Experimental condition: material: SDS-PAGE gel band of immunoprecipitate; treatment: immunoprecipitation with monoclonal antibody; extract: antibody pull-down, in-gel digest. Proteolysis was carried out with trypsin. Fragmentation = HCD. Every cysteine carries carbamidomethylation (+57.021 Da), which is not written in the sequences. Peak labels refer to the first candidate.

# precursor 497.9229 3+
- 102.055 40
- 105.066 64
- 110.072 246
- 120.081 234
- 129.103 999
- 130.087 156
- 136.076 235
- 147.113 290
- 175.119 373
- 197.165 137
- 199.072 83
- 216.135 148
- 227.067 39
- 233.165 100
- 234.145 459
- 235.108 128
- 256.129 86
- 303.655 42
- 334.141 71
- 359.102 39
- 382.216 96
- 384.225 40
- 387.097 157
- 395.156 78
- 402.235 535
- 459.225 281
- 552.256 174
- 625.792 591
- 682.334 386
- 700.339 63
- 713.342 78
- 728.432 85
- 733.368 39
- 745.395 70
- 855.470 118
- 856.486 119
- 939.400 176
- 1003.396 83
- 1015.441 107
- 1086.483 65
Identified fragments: 175.119 y1 +R; 459.225 y7^2; 552.256 y9^2 +AD; 625.792 y10^2 +F; 682.334 y11^2 +L; 700.339 y5-17; 1015.441 y8-17; 1086.483 y9-17; 334.141 internal FAD; 102.055 immonium E; 120.081 immonium F
First choice: KLFADAEEEQRR, probability 90%
Mods: none; Theoretical neutral mass: 1490.7478 Da; Precursor error: -0.6 ppm; Cleavages seen: 5 of 11; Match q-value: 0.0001; Protein: Vesicle-fusing ATPase (NSF, P46459); Location: 304-315; Precursor neutral mass: 1490.747 Da